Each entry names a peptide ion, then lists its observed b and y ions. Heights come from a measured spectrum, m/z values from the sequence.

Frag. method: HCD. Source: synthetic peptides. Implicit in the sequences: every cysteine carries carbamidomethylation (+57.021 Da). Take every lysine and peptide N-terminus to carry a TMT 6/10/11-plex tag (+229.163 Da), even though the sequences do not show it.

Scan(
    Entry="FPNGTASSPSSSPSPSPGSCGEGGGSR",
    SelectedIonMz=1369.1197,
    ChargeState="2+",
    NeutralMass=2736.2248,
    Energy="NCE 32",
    masses=np.array([175.119,376.194,377.239,433.215,474.291,562.258,588.334,619.279,645.356,746.403,779.310,817.441,904.473,991.505,1020.416,1107.448,1175.589,1181.004,1204.501,1262.621,1291.533,1349.653,1388.586,1475.618,1533.738,1717.823,1746.735,1920.799]),
    heights=np.array([6,4,100,29,3,3,13,9,8,14,7,17,18,34,39,6,7,33,24,8,4,19,28,8,8,5,9,4]),
    assignment=["y(1)","y(4)","b(1)","y(5)","b(2)","y(6)","b(3)","y(7)","b(4)","b(5)","y(8)","b(6)","b(7)","b(8)","y(11)","y(12)","b(10)","y(26)++","y(13)","b(11)","y(14)","b(12)","y(15)","y(16)","b(14)","b(16)","y(19)","y(21)"]
)

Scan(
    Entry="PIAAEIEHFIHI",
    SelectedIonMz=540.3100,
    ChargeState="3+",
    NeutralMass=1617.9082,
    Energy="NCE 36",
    masses=np.array([132.102,269.161,333.690,382.245,398.211,440.307,511.344,529.313,545.808,582.381,619.343,666.372,675.885,711.424,744.414,795.415,824.508,953.551]),
    heights=np.array([13,42,9,11,14,30,50,13,92,54,55,23,23,100,7,11,22,29]),
    assignment=["y(1)","y(2)","y(5)++","y(3)","y(6)++","b(2)","b(3)","y(4)","b(8)++","b(4)","b(9)++","y(5)","b(10)++","b(5)","b(11)++","y(6)","b(6)","b(7)"]
)

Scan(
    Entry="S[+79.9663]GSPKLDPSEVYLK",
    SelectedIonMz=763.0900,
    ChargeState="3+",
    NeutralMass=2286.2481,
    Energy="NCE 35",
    masses=np.array([376.276,397.169,454.190,489.360,498.270,532.813,541.222,554.812,612.326,652.423,751.492,768.889,818.423,874.024,880.534,917.540,946.051,967.566,1064.619,1179.646,1292.730]),
    heights=np.array([44,6,1,16,5,1,3,5,100,19,8,3,2,9,4,2,3,4,65,3,2]),
    assignment=["y(1)","b(1)","b(2)","y(2)","b(5)++","y(7)++","b(3)","b(6)++","b(7)++","y(3)","y(4)","b(10)++","b(11)++","y(11)++","y(5)","y(12)++","y(13)++","y(6)","y(7)","y(8)","y(9)"]
)

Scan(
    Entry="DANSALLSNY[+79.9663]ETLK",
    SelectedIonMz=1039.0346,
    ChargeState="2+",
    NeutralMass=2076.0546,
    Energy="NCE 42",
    masses=np.array([345.197,376.276,416.234,489.360,530.277,590.407,617.309,688.346,719.450,801.430,914.514,962.480,1001.547,1076.523,1115.589,1163.555,1276.639,1389.723]),
    heights=np.array([92,100,36,34,53,27,68,94,10,54,18,3,7,3,5,5,3,2]),
    assignment=["b(1)","y(1)","b(2)","y(2)","b(3)","y(3)","b(4)","b(5)","y(4)","b(6)","b(7)","y(5)","b(8)","y(6)","b(9)","y(7)","y(8)","y(9)"]
)

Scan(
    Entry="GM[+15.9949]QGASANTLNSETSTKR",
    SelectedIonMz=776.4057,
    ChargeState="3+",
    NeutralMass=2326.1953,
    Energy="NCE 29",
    masses=np.array([175.119,287.192,411.256,519.293,562.286,576.315,632.857,683.380,690.344,720.457,740.402,819.436,821.504,848.413,883.466,947.495,950.547,962.456,1037.579,1063.504,1077.049,1151.622,1264.706]),
    heights=np.array([67,33,100,17,17,33,17,33,33,17,83,33,33,33,50,33,17,17,50,33,50,83,17]),
    assignment=["y(1)","b(1)","y(5)++","y(7)++","b(3)","y(8)++","y(9)++","y(10)++","b(5)","y(4)","y(11)++","y(13)++","y(5)","b(7)","y(15)++","y(16)++","y(6)","b(8)","y(7)","b(9)","b(17)++","y(8)","y(9)"]
)

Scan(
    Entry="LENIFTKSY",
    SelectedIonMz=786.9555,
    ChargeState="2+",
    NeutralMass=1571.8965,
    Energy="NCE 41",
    masses=np.array([343.254,472.297,586.340,626.371,652.903,696.419,699.424,727.419,846.492,874.487,947.540,987.571,1101.614,1230.657]),
    heights=np.array([40,57,100,27,9,5,59,38,39,42,20,13,14,14]),
    assignment=["b(1)","b(2)","b(3)","y(3)","b(7)++","b(8)++","b(4)","y(4)","b(5)","y(5)","b(6)","y(6)","y(7)","y(8)"]
)

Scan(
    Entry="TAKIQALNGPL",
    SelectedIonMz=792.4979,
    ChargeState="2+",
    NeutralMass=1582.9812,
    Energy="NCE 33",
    masses=np.array([229.155,286.176,331.218,400.219,402.255,500.831,513.303,536.350,584.340,592.892,627.393,649.913,678.424,712.399,726.951,759.513,872.597,1000.656,1071.693,1182.741,1184.777,1253.778,1298.820,1355.841]),
    heights=np.array([46,15,6,5,4,32,2,58,1,65,2,100,79,1,7,8,6,9,10,1,9,2,6,6]),
    assignment=["y(2)","y(3)","b(1)","y(4)","b(2)","b(5)++","y(5)","b(6)++","y(6)","b(7)++","y(10)++","b(8)++","b(9)++","y(7)","b(10)++","b(3)","b(4)","b(5)","b(6)","y(9)","b(7)","y(10)","b(8)","b(9)"]
)